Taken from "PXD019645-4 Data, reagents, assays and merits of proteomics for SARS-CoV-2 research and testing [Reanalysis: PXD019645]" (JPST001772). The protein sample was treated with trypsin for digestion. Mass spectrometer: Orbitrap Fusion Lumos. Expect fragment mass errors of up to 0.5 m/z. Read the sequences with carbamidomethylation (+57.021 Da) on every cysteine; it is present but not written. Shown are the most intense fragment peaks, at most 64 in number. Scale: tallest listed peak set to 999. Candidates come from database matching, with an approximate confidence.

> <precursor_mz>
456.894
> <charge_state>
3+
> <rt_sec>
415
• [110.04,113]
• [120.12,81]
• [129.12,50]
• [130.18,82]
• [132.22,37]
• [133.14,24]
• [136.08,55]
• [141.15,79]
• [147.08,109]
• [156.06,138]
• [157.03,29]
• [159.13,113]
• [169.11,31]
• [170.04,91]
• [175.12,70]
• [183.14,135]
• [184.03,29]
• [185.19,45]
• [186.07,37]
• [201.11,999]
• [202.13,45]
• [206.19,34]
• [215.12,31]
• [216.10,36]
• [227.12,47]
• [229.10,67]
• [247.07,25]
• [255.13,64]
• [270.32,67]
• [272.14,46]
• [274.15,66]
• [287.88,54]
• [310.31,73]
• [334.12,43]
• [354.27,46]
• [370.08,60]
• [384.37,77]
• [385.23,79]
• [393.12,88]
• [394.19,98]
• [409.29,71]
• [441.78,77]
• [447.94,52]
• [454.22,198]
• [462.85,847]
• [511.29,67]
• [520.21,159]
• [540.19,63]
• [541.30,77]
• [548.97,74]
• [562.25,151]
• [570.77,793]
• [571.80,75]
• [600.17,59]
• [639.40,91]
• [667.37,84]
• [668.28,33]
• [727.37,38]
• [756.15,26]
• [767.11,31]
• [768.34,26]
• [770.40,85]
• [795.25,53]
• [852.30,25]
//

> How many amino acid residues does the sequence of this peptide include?
11 residues.

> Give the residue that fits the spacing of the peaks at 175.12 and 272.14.
Subtraction gives 97.02, which matches the residue mass of proline (P) (97.05).

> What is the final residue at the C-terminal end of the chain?
Arginine [R].

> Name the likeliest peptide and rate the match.
1) DITDHMDRLPR (confident, 99%)

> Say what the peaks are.
- a(2), 201.11
- y(7)(2+), 462.85
- y(9)(2+), 570.77
- y(7)-NH3(2+) or y(7)-H2O(2+), 454.22
- y(8)(2+), 520.21
- y(9)-NH3(2+) or y(9)-H2O(2+), 562.25
- imm(H), 110.04
- y(6)(2+), 394.19
- y(5)-NH3, 639.40
- y(6)-NH3, 770.40
- y(4), 541.30
- y(1), 175.12
- b(2), 229.10
- y(2), 272.14